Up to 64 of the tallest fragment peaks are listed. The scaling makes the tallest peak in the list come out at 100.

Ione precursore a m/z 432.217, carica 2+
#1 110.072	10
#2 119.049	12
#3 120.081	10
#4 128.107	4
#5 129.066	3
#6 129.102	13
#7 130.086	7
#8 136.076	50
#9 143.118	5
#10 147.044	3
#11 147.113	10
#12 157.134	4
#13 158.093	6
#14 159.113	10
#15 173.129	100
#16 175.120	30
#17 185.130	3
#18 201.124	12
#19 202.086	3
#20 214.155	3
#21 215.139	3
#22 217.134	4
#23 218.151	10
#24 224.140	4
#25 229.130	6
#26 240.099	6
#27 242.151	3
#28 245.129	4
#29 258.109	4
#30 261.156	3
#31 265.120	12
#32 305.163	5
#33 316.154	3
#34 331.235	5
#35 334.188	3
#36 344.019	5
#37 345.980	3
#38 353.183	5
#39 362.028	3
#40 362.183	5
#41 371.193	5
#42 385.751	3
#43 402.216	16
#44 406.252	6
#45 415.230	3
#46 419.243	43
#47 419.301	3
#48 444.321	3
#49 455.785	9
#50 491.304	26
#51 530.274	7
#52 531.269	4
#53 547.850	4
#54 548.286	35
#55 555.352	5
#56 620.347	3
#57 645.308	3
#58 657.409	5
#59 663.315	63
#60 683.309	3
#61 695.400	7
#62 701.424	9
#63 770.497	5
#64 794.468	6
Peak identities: [(175.120, "y1 +R"), (419.243, "y3 +PF"), (548.286, "y4 +E"), (663.315, "y5 +D"), (201.124, "b2 +SL"), (316.154, "b3 +D"), (158.093, "y1-17"), (305.163, "y2-17"), (402.216, "y3-17"), (530.274, "y4-18"), (645.308, "y5-18"), (173.129, "a2"), (217.134, "internal-PF-28"), (245.129, "internal-PF"), (120.081, "Imm-F")]
Sequence: SLDEPFR
Confidence: almost certain, 98%
Also possible: nothing close
Elemental formula: C38H58N10O13
Intensity explained: 51%
Bonds covered: 4 of 6
Source protein: Phage Gp37Gp68 family protein (Rv2734, I6YA42)

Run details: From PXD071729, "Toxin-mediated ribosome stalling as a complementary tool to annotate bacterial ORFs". The sample was sourced from Mycobacterium tuberculosis H37Rv. Digestion enzyme: trypsin. Data acquired on Orbitrap Eclipse.